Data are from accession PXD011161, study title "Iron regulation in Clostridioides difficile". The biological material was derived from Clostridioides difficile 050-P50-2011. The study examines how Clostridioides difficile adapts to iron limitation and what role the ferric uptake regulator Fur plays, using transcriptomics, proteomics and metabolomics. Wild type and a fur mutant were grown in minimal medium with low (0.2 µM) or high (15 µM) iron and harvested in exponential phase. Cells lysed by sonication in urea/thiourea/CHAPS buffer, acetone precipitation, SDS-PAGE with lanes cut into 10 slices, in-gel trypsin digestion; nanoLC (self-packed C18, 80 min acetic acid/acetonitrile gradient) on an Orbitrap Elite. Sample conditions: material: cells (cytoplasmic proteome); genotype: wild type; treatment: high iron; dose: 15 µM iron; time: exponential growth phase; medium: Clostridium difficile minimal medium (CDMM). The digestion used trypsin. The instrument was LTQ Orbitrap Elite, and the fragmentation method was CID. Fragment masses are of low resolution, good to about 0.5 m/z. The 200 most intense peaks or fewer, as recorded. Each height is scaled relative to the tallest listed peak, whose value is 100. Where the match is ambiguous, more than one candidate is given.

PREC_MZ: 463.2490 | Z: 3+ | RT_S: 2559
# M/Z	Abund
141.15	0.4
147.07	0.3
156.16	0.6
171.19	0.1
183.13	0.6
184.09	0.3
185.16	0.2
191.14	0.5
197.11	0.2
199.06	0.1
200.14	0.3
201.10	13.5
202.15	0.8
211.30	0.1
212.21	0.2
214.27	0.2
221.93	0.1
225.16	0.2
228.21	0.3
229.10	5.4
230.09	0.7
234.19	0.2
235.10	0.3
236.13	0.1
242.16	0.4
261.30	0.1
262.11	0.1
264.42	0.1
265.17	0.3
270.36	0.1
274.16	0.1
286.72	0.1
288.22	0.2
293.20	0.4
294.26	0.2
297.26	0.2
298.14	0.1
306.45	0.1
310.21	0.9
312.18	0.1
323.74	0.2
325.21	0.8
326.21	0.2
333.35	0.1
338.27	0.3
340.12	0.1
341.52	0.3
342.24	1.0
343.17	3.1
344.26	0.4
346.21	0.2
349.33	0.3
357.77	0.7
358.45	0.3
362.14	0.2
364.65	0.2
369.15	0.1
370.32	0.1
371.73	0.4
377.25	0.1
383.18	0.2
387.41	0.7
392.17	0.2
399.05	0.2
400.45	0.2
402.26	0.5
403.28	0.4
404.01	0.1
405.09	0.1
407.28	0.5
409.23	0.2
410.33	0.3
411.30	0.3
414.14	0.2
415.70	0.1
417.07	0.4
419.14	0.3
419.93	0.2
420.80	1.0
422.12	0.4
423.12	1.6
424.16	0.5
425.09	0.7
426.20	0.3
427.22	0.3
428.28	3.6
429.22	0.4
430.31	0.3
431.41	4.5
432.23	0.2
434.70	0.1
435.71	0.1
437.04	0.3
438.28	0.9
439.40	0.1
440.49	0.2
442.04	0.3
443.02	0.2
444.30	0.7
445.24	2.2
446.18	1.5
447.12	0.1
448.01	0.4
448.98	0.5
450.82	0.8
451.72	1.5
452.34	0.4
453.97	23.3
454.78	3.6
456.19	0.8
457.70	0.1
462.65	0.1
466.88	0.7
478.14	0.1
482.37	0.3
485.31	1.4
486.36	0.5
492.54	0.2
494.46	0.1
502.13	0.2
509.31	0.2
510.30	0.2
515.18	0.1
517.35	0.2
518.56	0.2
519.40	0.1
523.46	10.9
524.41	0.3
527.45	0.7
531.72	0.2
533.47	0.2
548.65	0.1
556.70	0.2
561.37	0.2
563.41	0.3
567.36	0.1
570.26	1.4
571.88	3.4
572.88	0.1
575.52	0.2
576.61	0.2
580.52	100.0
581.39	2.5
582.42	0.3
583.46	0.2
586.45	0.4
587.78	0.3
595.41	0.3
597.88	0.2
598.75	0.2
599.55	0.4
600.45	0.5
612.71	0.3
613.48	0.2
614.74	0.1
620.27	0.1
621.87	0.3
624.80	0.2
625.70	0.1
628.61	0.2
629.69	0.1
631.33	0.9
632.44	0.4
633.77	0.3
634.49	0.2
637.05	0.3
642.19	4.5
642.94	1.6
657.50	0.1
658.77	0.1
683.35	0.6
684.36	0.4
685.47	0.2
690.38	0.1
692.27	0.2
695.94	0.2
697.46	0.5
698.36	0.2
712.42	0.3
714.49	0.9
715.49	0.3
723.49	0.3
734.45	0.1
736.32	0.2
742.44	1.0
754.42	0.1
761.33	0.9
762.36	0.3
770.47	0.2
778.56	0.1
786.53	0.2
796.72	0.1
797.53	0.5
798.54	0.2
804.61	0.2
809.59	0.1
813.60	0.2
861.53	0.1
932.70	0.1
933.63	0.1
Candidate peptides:
#1 DINIAFNNKPNK, probability 90%
Theoretical neutral mass: 1386.7256 Da | Mass error: -0.3 ppm | Intensity explained: 58% | Cleavages seen: 3 of 11 | Precursor neutral mass: 1386.725 Da | Order not fixed by the main ion series: D1-I2, I4-A5, F6-K12
Fragment assignments: 431.41 (y7++), 523.46 (y9++ +IA), 580.52 (y10++ +N), 229.10 (b2 +DI), 343.17 (b3 +N), 201.10 (a2), 428.28 (a4)